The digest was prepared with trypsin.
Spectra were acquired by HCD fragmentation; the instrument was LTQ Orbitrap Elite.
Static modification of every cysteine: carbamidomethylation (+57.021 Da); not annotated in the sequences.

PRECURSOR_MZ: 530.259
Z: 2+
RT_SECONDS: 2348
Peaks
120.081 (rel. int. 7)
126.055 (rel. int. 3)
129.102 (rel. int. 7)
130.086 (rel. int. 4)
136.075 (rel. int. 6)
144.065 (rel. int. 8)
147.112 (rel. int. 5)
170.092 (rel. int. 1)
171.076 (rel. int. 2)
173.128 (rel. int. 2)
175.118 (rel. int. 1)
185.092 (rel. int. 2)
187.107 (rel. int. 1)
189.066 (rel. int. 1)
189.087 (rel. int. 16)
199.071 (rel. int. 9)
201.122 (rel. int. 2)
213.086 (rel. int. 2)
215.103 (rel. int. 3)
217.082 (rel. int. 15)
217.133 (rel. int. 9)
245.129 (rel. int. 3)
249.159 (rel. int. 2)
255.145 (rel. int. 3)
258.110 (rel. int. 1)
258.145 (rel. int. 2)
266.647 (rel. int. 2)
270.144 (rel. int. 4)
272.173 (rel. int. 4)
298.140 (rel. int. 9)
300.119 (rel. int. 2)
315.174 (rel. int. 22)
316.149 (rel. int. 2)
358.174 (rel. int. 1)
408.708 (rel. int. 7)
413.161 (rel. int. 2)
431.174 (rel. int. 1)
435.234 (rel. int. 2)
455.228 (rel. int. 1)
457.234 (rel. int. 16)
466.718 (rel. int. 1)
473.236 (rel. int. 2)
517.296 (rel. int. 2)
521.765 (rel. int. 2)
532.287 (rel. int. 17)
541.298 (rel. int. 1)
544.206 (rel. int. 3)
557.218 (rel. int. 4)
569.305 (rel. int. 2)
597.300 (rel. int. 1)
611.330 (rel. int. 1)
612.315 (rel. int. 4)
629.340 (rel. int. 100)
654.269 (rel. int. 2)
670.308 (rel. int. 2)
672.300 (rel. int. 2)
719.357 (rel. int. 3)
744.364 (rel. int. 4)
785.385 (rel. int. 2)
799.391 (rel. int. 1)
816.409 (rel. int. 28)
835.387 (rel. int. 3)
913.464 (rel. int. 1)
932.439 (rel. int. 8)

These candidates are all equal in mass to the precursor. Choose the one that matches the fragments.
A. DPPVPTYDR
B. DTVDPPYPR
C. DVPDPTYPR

Choice B, DTVDPPYPR.

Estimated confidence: 99%
Fragment annotation:
  136.08 imm(Y)
  173.13 internal TV-CO
  175.12 y1
  185.09 internal DP-CO
  187.11 internal VD-CO
  189.09 a2
  199.07 b2-H2O
  201.12 internal TV
  213.09 internal DP
  215.10 internal VD
  217.08 b2
  255.15 y2-NH3
  266.65 y4++
  272.17 y2
  298.14 b3-H2O
  315.17 y5++
  316.15 b3
  358.17 internal PPY
  413.16 b4-H2O
  431.17 b4
  435.23 y3
  455.23 internal PPYP
  532.29 y4
  612.32 y5-NH3
  629.34 y5
  744.36 y6